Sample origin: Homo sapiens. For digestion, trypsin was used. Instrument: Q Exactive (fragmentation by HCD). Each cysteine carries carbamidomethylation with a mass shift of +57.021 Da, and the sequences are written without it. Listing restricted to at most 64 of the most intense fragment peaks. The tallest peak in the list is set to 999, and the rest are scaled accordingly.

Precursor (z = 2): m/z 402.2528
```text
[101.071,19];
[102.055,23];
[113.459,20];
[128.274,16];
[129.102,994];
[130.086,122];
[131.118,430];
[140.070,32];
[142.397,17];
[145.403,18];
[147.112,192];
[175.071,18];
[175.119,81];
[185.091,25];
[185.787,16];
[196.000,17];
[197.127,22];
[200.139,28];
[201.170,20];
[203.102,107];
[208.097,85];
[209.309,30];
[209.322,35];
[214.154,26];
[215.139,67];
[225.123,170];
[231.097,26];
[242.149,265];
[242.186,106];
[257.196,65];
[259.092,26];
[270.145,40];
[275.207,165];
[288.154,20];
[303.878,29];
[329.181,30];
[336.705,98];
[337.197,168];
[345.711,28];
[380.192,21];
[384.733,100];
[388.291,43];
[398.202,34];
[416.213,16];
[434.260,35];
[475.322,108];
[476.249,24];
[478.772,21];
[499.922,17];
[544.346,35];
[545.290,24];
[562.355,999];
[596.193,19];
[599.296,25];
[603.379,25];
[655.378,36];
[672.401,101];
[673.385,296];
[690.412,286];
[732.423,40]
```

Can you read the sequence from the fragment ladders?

Since the precursor at m/z 402.2528 has charge 2+, its neutral mass is 802.491 Da.

y ions, from the C-terminus, starting at water plus a proton (19.018):
y1 147.112: +128.094 = K
y2 275.207: +128.095 = K
y3 388.291: +113.084 = L/I
y4 475.322: +87.031 = S
y5 562.355: +87.033 = S
y6 690.412: +128.057 = Q
Intact peptide (MH+) less the final y ion: 113.09 = L/I

b ions: N-terminus first, starting mass one proton (1.007):
b2 242.149: +241.142 = tentatively L/I + Q, order unknown
b3 329.181: +87.032 = S
b4 416.213: +87.032 = S
Last b ion to whole peptide (MH+, less water): 369.27 = unidentified residues

The peptide comes out as LQSSLKK, calculated mass 802.491 Da. Note that the steps do not separate L from I.

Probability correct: 99%
Fragment assignments:
y1: 147.112
y2: 275.207
y3: 388.291
y4: 475.322
y5: 562.355
y6: 690.412
y6++: 345.711
b2: 242.149
b3: 329.181
b4: 416.213
y1-H2O: 129.102
y1-NH3: 130.086
y2-H2O: 257.196
y5-H2O: 544.346
y6-H2O: 672.401
y6-NH3: 673.385
y6-H2O++: 336.705
y6-NH3++: 337.197
b2-NH3: 225.123
b4-H2O: 398.202
a2: 214.154
internal-SS: 175.071
internal-LK: 242.186
internal-SSL-H2O: 270.145
internal-SSL: 288.154
imm. Q: 101.071